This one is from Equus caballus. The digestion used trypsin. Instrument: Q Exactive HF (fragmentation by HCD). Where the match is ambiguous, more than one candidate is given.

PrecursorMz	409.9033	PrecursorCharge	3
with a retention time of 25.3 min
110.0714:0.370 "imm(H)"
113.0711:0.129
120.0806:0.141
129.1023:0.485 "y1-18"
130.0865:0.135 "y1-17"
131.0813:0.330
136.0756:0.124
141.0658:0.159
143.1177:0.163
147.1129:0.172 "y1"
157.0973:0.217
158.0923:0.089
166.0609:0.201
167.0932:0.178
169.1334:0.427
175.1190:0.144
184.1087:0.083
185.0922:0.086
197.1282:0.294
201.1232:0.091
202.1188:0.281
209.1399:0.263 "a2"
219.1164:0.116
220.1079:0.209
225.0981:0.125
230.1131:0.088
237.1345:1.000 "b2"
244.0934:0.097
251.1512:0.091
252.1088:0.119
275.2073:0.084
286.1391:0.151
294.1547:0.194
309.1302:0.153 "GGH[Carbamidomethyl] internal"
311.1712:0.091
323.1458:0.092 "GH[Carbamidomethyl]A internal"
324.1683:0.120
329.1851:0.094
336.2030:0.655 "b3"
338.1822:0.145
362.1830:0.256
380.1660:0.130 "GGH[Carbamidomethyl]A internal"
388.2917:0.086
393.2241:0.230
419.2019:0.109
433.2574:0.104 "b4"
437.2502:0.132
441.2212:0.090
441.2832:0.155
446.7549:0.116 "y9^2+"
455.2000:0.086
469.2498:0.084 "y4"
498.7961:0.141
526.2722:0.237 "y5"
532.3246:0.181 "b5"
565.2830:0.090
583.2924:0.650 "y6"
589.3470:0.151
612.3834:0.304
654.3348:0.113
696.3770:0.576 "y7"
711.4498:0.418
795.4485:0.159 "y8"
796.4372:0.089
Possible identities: {"VHVPVIGGH[Carbamidomethyl]AGK": "70%", "another sequence or form": "30%"}